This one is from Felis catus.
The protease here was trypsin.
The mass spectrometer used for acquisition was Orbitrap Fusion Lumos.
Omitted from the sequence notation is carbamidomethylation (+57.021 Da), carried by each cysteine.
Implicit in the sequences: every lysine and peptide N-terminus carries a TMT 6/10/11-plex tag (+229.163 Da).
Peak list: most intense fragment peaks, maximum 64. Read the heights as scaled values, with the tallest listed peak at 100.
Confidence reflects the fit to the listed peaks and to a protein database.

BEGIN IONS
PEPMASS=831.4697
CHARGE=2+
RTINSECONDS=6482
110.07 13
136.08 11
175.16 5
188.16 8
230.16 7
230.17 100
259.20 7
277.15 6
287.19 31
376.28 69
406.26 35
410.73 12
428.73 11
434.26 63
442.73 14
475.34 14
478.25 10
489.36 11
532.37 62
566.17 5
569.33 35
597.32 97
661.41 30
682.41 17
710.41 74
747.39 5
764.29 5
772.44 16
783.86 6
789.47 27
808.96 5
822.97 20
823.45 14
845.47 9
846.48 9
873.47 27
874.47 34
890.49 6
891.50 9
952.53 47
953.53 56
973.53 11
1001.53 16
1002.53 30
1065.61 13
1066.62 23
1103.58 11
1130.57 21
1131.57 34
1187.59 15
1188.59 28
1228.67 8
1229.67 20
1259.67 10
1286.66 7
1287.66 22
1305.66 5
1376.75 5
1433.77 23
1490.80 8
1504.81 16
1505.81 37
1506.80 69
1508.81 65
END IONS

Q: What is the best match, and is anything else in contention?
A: GFYIYQEGVK
Assignment confidence: secure
Competing matches: none close

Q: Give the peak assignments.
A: 376.28: y1, 475.34: y2, 532.37: y3, 661.41: y4, 789.47: y5, 952.53: y6, 1065.61: y7, 1228.67: y8, 287.19: b1, 434.26: b2, 597.32: b3, 710.41: b4, 873.47: b5, 1001.53: b6, 1130.57: b7, 1187.59: b8, 1286.66: b9, 772.44: y5-NH3, 259.20: a1, 406.26: a2, 569.33: a3, 682.41: a4, 845.47: a5, 973.53: a6, 277.15: int. YI, 136.08: immonium Y, 230.17: intact tag, 846.48: a5 isotope, 953.53: y6 isotope

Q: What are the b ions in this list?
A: b1, b2, b3, b4, b5, b6, b7, b8 and b9.